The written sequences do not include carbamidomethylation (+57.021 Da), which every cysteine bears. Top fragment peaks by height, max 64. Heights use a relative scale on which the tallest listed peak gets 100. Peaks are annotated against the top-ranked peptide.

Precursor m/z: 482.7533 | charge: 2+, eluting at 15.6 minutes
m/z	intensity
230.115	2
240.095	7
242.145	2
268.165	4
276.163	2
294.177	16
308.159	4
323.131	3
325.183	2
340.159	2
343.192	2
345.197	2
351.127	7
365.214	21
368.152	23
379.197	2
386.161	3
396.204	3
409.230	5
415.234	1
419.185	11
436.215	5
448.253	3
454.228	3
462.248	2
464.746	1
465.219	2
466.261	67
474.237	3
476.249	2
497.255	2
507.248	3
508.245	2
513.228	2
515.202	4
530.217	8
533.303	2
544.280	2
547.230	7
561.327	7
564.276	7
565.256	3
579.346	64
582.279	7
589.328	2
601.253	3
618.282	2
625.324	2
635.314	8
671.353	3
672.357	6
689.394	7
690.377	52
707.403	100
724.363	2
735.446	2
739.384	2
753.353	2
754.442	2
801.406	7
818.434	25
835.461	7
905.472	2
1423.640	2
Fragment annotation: 230.115 a2; 240.095 b2-H2O; 242.145 int QL; 294.177 y2; 325.183 int QLT-H2O; 343.192 int QLT; 345.197 y6-H2O²⁺; 365.214 y3; 368.152 b3-H2O; 386.161 b3; 409.230 y7-H2O²⁺; 448.253 y4-H2O; 466.261 y4; 474.237 precursor-NH3²⁺; 561.327 y5-H2O; 579.346 y5; 582.279 b5-H2O; 689.394 y6-H2O; 690.377 y6-NH3; 707.403 y6; 818.434 y7-NH3; 835.461 y7
ID: EQQLTAFK, 0.99
Modified residues: none; Backbone bonds with an ion: 6 of 7; Protein's organism: Periconia digitata; Neutral mass: 963.492 Da; Cleavage: one end was not made by the enzyme; Order not fixed by the main ion series: F7-K8

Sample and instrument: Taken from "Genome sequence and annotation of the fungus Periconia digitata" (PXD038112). Species of origin: Periconia digitata. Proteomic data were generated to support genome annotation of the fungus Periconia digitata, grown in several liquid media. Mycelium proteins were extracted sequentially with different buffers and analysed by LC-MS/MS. Sample details: strain: Y3 (CNCM I-4278); material: mycelium. Enzyme used for proteolysis: trypsin. MS instrument: timsTOF Pro.